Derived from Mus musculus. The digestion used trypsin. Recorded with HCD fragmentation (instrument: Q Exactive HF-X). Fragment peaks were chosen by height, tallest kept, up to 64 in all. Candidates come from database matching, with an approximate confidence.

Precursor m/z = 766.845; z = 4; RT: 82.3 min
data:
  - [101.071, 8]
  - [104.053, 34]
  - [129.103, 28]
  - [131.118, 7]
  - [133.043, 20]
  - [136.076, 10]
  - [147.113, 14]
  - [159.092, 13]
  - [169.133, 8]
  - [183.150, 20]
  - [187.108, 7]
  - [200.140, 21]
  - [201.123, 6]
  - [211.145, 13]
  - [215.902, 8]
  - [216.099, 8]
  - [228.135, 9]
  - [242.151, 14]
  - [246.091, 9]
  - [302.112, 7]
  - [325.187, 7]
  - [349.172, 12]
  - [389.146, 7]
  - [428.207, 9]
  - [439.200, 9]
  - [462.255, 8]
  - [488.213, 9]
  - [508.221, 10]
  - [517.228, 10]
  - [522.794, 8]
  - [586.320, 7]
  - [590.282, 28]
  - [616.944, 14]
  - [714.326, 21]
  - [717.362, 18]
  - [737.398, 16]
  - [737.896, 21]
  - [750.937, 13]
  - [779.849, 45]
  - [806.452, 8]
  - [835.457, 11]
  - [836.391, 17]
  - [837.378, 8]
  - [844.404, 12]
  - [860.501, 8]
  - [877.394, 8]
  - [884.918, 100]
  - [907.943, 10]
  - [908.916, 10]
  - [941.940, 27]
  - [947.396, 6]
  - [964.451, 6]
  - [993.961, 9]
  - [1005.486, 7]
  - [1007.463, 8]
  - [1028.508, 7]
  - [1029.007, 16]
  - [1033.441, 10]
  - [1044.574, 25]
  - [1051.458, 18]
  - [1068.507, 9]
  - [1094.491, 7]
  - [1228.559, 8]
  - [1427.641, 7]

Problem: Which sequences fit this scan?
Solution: NLKETMC(+57.02)SSMNPIMAQC(+57.02)FDKSELSDK
Est. probability: 0.99
Other possibilities: -

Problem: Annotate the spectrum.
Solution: imm Q 101.071 | imm M 104.053 | y1-H2O 129.103 | imm C(cam) 133.043 | y1 147.113 | internal PI-CO 183.150 | a2 200.140 | internal LS 201.123 | internal PI 211.145 | b2 228.135 | internal MN 246.091 | internal NPI 325.187 | y3 349.172 | b7(2+) 439.200 | y4 462.255 | b9-H2O(2+) 517.228 | b5 586.320 | y15(3+) 590.282 | y12(2+) 714.326 | b6 717.362 | y13(2+) 779.849 | y14(2+) 836.391 | b7 877.394 | y15(2+) 884.918 | y16(2+) 941.940 | b8-NH3 947.396 | y17(2+) 1007.463 | b9-H2O 1033.441 | b9 1051.458 | y19(2+) 1094.491 | y10 1228.559 | y12 1427.641

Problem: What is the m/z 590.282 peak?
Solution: The ion y15(3+) accounts for m/z 590.282: the last 15 residues (PIMAQCFDKSELSDK), charge 3+.

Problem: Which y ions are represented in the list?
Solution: y1, y3, y4, y10, y12, y13, y14, y15, y16, y17 and y19.

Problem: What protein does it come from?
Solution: Unconventional myosin-Ic (Myo1c, Q9WTI7), residues 569 to 594.